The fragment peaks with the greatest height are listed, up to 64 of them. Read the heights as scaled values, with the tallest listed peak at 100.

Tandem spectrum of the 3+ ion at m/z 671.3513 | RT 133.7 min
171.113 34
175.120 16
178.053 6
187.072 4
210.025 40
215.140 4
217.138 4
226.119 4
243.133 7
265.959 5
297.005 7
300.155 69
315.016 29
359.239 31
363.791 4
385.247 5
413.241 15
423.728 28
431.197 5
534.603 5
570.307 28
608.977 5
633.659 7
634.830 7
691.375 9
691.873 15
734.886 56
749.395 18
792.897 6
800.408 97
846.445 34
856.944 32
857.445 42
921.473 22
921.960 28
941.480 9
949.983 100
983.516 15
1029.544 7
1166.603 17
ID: IGEIMSIERHPGAFDIAR
Chance of being right: 0.99
Alternatives: -
Modifications: none
Theoretical neutral mass: 2011.0309 Da
Mass error: +0.6 ppm
Intensity explained: 84%
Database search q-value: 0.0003
Species: Trypanosoma cruzi
Precursor neutral mass: 2011.032 Da
Ions assigned: b_2 171.113, y_1 175.120, internal GE 187.072, internal EI-CO 215.140, internal PGA 226.119, internal EI 243.133, b_3 300.155, y_3 359.239, a_4 385.247, b_4 413.241, y_8++ 423.728, internal GEIM 431.197, y_10++ 570.307, y_17+++ 633.659, y_11++ 634.830, y_12++ 691.375, y_12++ M+1 691.873, y_13++ 734.886, y_7 749.395, y_14++ 800.408, y_8 846.445, y_15++ 856.944, y_15++ M+1 857.445, y_16++ 921.473, y_17-NH3++ 941.480, y_17++ 949.983, y_9 983.516, b_9 1029.544, b_10 1166.603

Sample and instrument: The study covers Leishmania tarentolae and Trypanosoma cruzi strain CL Brener. Protease: trypsin. Data were collected on Q Exactive.